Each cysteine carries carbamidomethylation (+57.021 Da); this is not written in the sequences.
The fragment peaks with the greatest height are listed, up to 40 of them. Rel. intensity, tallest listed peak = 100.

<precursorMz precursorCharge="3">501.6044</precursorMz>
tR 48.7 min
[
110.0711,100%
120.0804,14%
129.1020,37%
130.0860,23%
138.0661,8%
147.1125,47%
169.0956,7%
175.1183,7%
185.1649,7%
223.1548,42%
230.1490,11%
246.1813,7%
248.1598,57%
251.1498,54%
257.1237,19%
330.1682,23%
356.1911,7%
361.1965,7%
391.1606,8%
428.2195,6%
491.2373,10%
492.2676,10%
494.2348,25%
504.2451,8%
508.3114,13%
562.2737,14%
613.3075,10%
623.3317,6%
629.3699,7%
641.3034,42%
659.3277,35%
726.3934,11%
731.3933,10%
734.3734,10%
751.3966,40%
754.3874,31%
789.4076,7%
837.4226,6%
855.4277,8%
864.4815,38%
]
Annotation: 175.1183 [y1] | 330.1682 [y6^2+] | 491.2373 [y4] | 562.2737 [y5] | 659.3277 [y6] | 731.3933 [b7]
Plausible peptides:
1. TLKETSALPAVCGR (fairly confident)
Error: -0.6 ppm | Intensity explained: 12% | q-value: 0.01 | Residues whose order the peaks leave open: T1-A7, V11-G13
Probable second peptide in the scan: HLQDFITK (2+), giving 147.1125 [y1] | 248.1598 [y2] | 251.1498 [b2] | 494.2348 [b4] | 508.3114 [y4] | 641.3034 [b5] | 751.3966 [y6] | 754.3874 [b6] | 855.4277 [b7] | 864.4815 [y7]

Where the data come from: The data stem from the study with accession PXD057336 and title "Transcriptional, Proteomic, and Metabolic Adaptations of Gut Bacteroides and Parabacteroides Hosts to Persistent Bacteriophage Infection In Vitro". Protease used: trypsin. The instrument in this experiment was Orbitrap Exploris 480; ions were fragmented by HCD.